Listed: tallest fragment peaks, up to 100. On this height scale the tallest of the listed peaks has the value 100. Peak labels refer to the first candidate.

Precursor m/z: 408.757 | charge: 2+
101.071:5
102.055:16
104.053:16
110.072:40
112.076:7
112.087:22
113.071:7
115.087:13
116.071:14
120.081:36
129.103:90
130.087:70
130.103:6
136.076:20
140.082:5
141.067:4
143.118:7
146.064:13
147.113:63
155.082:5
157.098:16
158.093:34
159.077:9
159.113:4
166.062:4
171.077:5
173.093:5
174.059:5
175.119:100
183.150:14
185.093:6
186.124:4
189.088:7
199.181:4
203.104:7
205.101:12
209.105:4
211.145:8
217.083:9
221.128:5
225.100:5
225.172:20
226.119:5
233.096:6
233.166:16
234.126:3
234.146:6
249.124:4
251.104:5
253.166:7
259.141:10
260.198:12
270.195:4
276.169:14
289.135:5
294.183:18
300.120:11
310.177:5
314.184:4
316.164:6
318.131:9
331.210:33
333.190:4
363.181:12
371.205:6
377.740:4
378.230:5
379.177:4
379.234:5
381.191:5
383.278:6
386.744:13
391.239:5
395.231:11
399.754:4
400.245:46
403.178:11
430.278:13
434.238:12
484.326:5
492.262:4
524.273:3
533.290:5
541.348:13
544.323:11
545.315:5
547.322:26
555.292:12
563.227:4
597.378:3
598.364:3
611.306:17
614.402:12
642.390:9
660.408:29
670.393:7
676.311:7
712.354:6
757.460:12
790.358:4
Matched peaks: R-17 immonium 112.087 | y1-17 158.093 | y1 175.119 | b2-17 253.166 | y2-17 259.141 | b2 270.195 | y2 276.169 | y3-17 316.164 | y3 333.190 | b3 383.278 | precursor-18^2 399.754 | precursor-17^2 400.245 | y4 434.238 | b4 484.326 | b5 541.348 | y5 547.322 | a6 614.402 | b6 642.390 | y6 660.408
Proposed sequence: RLLTGTR
Est. probability: 99%
Modified residues: none | Formula: C34H65N13O10 | Backbone bonds with an ion: 6 of 6 | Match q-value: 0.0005

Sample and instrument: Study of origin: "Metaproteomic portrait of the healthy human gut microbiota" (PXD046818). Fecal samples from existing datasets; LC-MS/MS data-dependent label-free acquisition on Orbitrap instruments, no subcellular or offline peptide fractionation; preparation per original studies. Recorded for this sample: organism: human gut metagenome; material: feces; clinical group: healthy. Protein digestion was performed with trypsin. Acquisition details: instrument orbitrap, fragmentation HCD.